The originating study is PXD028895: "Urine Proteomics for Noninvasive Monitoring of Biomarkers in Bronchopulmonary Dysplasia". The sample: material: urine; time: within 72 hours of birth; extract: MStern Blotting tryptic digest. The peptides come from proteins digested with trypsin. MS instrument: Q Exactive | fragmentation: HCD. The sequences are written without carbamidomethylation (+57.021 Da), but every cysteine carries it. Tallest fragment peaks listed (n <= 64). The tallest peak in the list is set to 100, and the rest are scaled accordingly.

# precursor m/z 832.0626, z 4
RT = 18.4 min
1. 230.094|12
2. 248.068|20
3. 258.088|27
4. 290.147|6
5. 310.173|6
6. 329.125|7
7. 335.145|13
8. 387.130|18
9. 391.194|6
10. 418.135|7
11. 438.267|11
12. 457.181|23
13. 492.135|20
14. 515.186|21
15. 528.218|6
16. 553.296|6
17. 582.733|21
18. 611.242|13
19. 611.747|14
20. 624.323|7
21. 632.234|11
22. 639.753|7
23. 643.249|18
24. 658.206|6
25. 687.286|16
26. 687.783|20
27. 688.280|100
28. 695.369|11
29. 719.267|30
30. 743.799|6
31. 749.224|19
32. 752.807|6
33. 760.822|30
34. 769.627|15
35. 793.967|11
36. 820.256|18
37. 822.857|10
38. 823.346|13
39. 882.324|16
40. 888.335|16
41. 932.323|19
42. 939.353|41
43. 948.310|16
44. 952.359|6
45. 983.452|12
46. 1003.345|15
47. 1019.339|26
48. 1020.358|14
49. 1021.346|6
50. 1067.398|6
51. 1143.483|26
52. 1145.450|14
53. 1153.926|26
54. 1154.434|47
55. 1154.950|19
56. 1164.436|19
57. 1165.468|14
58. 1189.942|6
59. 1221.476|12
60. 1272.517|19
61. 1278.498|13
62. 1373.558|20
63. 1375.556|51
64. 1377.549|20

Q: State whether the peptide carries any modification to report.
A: No, none.

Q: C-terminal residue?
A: Arginine, symbol R.

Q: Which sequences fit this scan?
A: SCEDPCAQAPCEQQCEPGGPQGYSCHCR [high]

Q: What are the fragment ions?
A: 335.145 is y2 +CR, 632.234 is y4 +CH, 719.267 is y5 +S, 882.324 is y6 +Y, 939.353 is y7 +G, 1067.398 is y8 +Q, 582.733 is y9^2 +P, 1221.476 is y10 +G, 611.242 is y10^2, 1278.498 is y11 +G, 639.753 is y11^2, 1375.556 is y12 +P, 688.280 is y12^2, 752.807 is y13^2 +E, 1153.926 is y19^2, 769.627 is y19^3, 248.068 is b2 +SC, 492.135 is b4 +ED, 749.224 is b6 +PC, 820.256 is b7 +A, 948.310 is b8 +Q, 1019.339 is b9 +A, 743.799 is y13-H2O^2, 888.335 is y15-NH3^2, 952.359 is y16-NH3^2, 230.094 is PC-CO internal, 258.088 is PC internal, 329.125 is PCA internal, 387.130 is PCE internal, 418.135 is CEQ internal, 457.181 is PCAQ internal, 515.186 is PCEQ internal, 528.218 is PCAQA internal, 643.249 is PCEQQ internal, 611.747 is y10^2+i, 1154.434 is y19^2+i

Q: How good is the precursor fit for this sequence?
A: The calculated value is m/z 832.0624, and the resulting error is +0.2 ppm.

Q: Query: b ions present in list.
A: b2, b4, b6, b7, b8 and b9.

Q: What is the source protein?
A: Endosialin (CD248, Q9HCU0), residues 270 to 297.

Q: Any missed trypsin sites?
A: None present.